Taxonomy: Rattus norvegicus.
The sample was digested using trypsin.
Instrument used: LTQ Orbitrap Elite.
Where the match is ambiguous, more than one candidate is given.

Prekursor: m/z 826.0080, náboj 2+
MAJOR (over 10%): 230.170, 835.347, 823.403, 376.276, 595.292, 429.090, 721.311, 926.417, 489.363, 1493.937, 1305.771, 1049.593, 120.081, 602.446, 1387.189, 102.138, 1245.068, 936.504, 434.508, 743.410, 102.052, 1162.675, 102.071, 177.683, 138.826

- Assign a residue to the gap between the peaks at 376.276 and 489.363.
  With a residue mass of 113.084, leucine or isoleucine (L/I) matches the gap of 113.087.

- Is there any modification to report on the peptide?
  Yes; a TMT 6/10/11-plex tag on the N-terminus and a TMT 6/10/11-plex tag on K10.

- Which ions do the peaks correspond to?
  230.170 is tag ion, 376.276 is y1, 489.363 is y2, 595.292 is b3, 602.446 is y3, 823.403 is b5, 936.504 is b6, 1049.593 is b7, 1162.675 is b8

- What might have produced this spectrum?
  (+229.16)-YSDIDIILLK(+229.16), near certain, 99%

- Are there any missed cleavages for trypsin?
  The peptide contains none.

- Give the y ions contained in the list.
  y1, y2 and y3.

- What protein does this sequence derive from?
  Transportin-1 (Tnpo1, F1LQP9), residues 296 to 305.

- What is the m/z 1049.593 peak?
  Identity of m/z 1049.593: b7 - the first 7 residues (YSDIDII), charge 1+.